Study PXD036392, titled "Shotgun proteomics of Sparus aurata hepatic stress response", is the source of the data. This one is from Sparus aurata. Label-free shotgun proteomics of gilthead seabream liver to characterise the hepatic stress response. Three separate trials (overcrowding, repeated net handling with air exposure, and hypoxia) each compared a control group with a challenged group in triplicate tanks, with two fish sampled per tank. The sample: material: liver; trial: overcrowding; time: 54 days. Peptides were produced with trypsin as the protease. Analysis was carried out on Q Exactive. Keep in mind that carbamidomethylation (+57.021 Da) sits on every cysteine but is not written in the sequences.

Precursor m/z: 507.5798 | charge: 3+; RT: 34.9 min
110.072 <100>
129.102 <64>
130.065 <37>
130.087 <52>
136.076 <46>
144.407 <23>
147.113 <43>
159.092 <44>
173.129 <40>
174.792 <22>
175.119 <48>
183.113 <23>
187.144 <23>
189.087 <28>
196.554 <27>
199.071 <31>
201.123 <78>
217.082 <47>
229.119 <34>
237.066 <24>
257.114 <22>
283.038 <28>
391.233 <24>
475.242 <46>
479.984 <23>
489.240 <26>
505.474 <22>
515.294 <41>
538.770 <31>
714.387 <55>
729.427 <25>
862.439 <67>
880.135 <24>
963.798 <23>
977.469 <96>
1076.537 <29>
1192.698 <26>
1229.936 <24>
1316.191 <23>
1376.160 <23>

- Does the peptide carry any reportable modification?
  No, nothing to report.

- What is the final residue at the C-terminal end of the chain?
  Lysine [K].

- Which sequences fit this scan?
  VEDTVDGEERPFK - 99%

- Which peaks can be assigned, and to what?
  147.113,y1
391.233,y3
862.439,y7
977.469,y8
489.240,y8²⁺
1076.537,y9
538.770,y9²⁺
229.119,b2
129.102,y1-H2O
130.087,y1-NH3
201.123,a2

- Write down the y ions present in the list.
  y1, y3, y7, y8 and y9.

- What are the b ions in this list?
  b2.

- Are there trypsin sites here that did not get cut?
  No site was missed.